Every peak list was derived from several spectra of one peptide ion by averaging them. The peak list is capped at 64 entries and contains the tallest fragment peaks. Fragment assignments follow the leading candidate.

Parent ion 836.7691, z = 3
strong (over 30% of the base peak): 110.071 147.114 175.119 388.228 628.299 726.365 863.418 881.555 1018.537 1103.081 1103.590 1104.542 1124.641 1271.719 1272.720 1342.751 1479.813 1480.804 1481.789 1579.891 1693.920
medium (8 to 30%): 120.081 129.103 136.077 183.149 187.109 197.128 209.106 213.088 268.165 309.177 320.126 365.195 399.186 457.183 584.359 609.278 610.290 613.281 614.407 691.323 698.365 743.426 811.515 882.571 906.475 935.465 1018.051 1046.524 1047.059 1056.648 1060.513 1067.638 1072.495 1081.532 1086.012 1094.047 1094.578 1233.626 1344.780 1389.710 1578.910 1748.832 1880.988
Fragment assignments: y1 175.119, y4 388.228, y6 614.407, y9 881.555, y11 1067.638, y12 1124.641, y13 1271.719, y14 1342.751, y15 1479.813, y16 1578.910, y17 1693.920, y20²⁺ 1018.051, y21²⁺ 1046.524, y22²⁺ 1103.081, y19-NH3 1880.988, y22-H2O²⁺ 1094.047, y22-NH3²⁺ 1094.578, b7-H2O²⁺ 399.186, b11-H2O²⁺ 610.290, internal-HA 209.106, internal-GPI 268.165, internal-GFD 320.126, internal-IGHG 365.195, internal-HGFD 457.183, immonium H 110.071, immonium F 120.081, y9 13C 882.571, y20²⁺ 13C 1018.537, y13 13C 1272.720, y15 13C 1480.804, y15 13C2 1481.789, y16 13C 1579.891
Best match: M[Oxidation]RIGHGFDVHAFGGEGPIIIGGVR
Certainty: 99%
Theoretical neutral mass: 2507.2856 Da; Bond coverage: 14 of 23; Source protein: 2-C-methyl-D-erythritol 2,4-cyclodiphosphate synthase (ispF, P62617); Protein's organism: Escherichia coli; Stretches of unproven order: M1-R2, H5-F7, G14-E15, G16-I18, G21-V23

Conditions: The sample analysed here came from Escherichia coli. Fragmented by HCD.